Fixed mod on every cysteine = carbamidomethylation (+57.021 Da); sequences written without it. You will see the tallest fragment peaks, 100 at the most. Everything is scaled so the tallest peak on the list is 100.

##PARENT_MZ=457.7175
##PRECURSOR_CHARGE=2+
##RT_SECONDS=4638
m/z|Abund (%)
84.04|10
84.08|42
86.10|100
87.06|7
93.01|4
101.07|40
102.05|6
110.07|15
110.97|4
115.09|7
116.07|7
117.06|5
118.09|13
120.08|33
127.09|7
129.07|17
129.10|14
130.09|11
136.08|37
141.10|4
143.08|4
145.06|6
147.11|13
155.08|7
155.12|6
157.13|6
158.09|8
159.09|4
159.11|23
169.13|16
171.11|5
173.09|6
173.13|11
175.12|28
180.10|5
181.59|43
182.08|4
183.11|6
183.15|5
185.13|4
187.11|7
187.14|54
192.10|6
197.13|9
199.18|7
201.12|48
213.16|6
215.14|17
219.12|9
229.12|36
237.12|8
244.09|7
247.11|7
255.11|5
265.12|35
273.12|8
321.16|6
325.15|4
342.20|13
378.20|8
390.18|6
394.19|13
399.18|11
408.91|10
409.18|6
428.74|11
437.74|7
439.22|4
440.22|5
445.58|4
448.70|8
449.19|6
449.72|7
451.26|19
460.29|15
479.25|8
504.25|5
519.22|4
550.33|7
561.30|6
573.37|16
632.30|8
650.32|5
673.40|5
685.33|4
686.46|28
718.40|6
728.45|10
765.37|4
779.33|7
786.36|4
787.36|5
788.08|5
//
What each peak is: y1 at 118.09; y2 at 265.12; y3 at 378.20; y4 at 479.25; y7 at 786.36; b2 at 129.07; b4 at 273.12; b7 at 650.32; y2-CH4SO at 201.12; y2-H2O at 247.11; b4-H2O at 255.11; b6-H2O at 519.22; b7-H2O at 632.30; b8-H2O at 779.33; a2 at 101.07; a3 at 158.09; Imm-L/I at 86.10; Imm-Y at 136.08
Leading candidate: GAGSYTIM(ox)V 0.80 or something unlisted 0.20
Neutral mass: 913.420 Da

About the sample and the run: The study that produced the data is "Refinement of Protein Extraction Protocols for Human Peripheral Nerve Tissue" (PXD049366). Organism: Homo sapiens. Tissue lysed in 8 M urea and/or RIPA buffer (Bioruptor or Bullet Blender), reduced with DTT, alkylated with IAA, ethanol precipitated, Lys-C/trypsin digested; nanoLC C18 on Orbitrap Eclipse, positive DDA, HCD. Recorded for this sample: material: sural nerve tissue, fresh frozen; extract: RIPA buffer then 8 M urea, Bullet Blender; dose: 4700 µg tissue. The proteins had been digested by trypsin. Acquisition details: instrument Orbitrap Eclipse, fragmentation HCD.